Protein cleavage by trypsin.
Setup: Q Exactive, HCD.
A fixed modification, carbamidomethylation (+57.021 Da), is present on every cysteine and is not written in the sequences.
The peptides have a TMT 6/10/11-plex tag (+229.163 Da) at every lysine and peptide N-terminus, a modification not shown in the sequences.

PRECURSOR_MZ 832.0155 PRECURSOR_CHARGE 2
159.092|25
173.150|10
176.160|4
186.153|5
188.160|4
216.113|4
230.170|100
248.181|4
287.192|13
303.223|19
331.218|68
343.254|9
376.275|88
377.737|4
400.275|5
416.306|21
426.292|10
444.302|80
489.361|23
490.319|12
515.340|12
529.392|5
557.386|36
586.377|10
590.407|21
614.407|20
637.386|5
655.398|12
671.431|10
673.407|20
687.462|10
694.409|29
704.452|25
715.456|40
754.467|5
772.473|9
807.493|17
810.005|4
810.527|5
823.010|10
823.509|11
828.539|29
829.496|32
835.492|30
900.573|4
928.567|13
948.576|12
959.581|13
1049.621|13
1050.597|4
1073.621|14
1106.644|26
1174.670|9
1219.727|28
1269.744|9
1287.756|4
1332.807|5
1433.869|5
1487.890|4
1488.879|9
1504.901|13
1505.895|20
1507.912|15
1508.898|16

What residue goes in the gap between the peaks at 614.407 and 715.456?
The gap comes to 101.049. The residue that fits is threonine (T), residue mass 101.048.

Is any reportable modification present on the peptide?
No, none.

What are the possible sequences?
  TILGTIMNTIK (prob. 99%)

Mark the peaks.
[(230.170, "cleaved tag"), (303.223, "a1"), (331.218, "b1"), (376.275, "y1"), (416.306, "a2"), (426.292, "b2-H2O"), (444.302, "b2"), (489.361, "y2"), (529.392, "a3"), (557.386, "b3"), (590.407, "y3"), (614.407, "b4"), (687.462, "a5"), (704.452, "y4"), (715.456, "b5"), (810.527, "b6-H2O"), (823.010, "parent-H2O++"), (823.509, "parent-NH3++"), (828.539, "b6"), (835.492, "y5"), (948.576, "y6"), (959.581, "b7"), (1049.621, "y7"), (1073.621, "b8"), (1106.644, "y8"), (1174.670, "b9"), (1219.727, "y9"), (1269.744, "b10-H2O"), (1287.756, "b10"), (1332.807, "y10")]

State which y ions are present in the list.
y1, y2, y3, y4, y5, y6, y7, y8, y9 and y10.